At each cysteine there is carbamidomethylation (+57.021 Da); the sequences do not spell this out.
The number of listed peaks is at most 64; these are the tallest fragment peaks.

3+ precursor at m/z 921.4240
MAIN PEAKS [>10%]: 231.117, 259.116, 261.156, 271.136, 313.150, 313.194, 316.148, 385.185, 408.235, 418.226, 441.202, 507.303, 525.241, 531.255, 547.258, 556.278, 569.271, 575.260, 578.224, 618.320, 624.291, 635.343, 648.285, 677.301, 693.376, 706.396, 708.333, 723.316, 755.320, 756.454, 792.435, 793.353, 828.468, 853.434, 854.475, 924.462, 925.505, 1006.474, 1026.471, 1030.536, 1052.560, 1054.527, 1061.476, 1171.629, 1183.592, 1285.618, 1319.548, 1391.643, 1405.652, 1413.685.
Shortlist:
1. TDVCVFAAQEDLETMQAFAQVFNK (confidence 90%)
Modifications: only the fixed ones
Precursor mass error: -8.2 ppm
Backbone bonds with an ion: 9 of 23
Protein match: eIF5-mimic protein 2 (BZW1, Q7L1Q6)
Residues: 93-116
Residues the ladder does not order: T1-V3, C4-V5, F6-A7, A8-L12, E13-T14, Q16-F18, Q20-F22, N23-K24
Labelled peaks: 261.156 (y2); 316.148 (b3); 547.258 (a5); 575.260 (b5); 618.320 (y5-NH3); 635.343 (y5); 706.396 (y6); 793.353 (b7); 1052.560 (y9); 1183.592 (y10); 1413.685 (y12)

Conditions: The sample analysed here came from Homo sapiens. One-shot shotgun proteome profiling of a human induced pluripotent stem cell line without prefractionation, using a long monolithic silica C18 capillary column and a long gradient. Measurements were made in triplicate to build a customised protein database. Sample details: strain: 201B7 induced pluripotent stem cell line (passage 32); material: cell lysate tryptic digest. The protein sample was treated with trypsin for digestion. What were the spectra measured on? TripleTOF 5600.